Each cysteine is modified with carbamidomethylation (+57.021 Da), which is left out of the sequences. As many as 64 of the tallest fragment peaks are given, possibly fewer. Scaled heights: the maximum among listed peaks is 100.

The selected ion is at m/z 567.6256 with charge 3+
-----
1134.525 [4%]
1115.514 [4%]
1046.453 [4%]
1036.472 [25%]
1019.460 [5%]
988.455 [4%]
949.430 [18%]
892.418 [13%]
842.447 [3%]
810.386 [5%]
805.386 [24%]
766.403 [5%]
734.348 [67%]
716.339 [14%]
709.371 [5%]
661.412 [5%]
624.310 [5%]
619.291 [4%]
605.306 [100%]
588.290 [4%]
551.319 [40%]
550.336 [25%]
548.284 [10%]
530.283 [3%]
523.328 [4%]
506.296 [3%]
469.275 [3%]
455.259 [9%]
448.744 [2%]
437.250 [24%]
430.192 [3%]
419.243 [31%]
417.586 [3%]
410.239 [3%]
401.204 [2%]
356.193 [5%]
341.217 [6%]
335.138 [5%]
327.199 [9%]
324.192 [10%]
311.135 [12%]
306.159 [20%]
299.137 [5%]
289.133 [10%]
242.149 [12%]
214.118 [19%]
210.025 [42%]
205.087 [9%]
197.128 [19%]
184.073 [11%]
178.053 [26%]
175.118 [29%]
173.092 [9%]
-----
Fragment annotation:
ion	m/z
y1+	175.118
y2+	306.159
y3+	419.243
y4+	548.284
y5+	605.306
y6+	734.348
y7+	805.386
y8+	892.418
y9+	949.430
y10+	1036.472
b2+	242.149
b3+	341.217
b4+	455.259
y2-NH3+	289.133
y6-H2O+	716.339
y11-H2O+	1115.514
b3-NH3+	324.192
b4-H2O+	437.250
b5-H2O+	550.336
b5-NH3+	551.319
internal VN	214.118
internal LVN	327.199
First choice: QLVNLPSGSAEGEIMR
Confidence: 99%
Modified residues: none; Chemical formula: C71H121N21O25S; Theoretical neutral mass: 1699.8563 Da; Error: -0.8 ppm; Intensity explained: 70%; Backbone bonds with an ion: 13 of 15; Observed mass: 1699.855 Da; Order taken from the database: Q1-L2, L5-P6

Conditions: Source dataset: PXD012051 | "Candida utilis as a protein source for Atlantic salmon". organism=Salmo salar. Atlantic salmon were fed a fishmeal control diet or diets with soybean meal and/or Candida utilis yeast to study distal intestine responses and plasma proteome changes. Plasma from four fish per diet (fishmeal, soybean meal, soybean meal plus 200 g/kg C. utilis, fishmeal plus 200 g/kg C. utilis) was sampled after 30 days of feeding and analysed by label-free proteomics. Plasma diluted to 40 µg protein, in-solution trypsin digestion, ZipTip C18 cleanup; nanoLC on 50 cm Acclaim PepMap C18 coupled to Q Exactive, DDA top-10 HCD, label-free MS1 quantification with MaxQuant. Conditions of this sample: material: blood plasma. The proteins were cleaved with trypsin. Instrument used: Q Exactive.